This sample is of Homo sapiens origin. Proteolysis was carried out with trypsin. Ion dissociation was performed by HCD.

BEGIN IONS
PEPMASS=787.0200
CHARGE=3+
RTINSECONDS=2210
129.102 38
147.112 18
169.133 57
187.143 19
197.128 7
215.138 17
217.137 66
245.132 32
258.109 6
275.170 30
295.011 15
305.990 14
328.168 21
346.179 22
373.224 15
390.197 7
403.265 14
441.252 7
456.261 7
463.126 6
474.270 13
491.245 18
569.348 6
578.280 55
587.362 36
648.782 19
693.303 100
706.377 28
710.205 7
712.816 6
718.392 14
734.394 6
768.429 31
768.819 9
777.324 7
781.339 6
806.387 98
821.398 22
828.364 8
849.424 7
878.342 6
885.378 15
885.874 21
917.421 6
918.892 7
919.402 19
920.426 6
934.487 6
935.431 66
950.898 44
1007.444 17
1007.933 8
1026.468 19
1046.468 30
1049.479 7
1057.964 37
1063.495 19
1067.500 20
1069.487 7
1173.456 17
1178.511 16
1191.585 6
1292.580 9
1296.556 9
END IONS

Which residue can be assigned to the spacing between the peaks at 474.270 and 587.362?
The separation is 113.092, consistent with leucine or isoleucine (L/I) at residue mass 113.084.

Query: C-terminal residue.
That is lysine (K).

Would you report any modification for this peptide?
Yes, this peptide carries oxidation on M6.

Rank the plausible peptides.
KLMTIM(ox)DSMNDQELDSTDGAK
Certainty: fairly high
Also possible: KLMTIMDSM(ox)NDQELDSTDGAK - very low
Localization is not certain.

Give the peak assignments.
129.102 y1-H2O | 147.112 y1 | 187.143 int TI-CO | 197.128 int TI-H2O | 215.138 int TI | 217.137 int LM-CO | 245.132 int LM | 258.109 int QE | 275.170 y3 | 328.168 int LMT-H2O | 346.179 int LMT | 373.224 b3 | 390.197 y4 | 456.261 b4-H2O | 474.270 b4 | 491.245 y5 | 569.348 b5-H2O | 578.280 y6 | 587.362 b5 | 648.782 b11^2+ | 693.303 y7 | 712.816 b12^2+ | 734.394 b6 | 768.819 b13-NH3^2+ | 777.324 b13^2+ | 781.339 parent-NH3^3+ | 806.387 y8 | 849.424 b7 | 878.342 y16-NH3^2+ | 917.421 y9-H2O | 935.431 y9 | 1046.468 y10-NH3 | 1049.479 b9-H2O | 1063.495 y10 | 1067.500 b9 | 1178.511 y11 | 1292.580 y12 | 1296.556 b11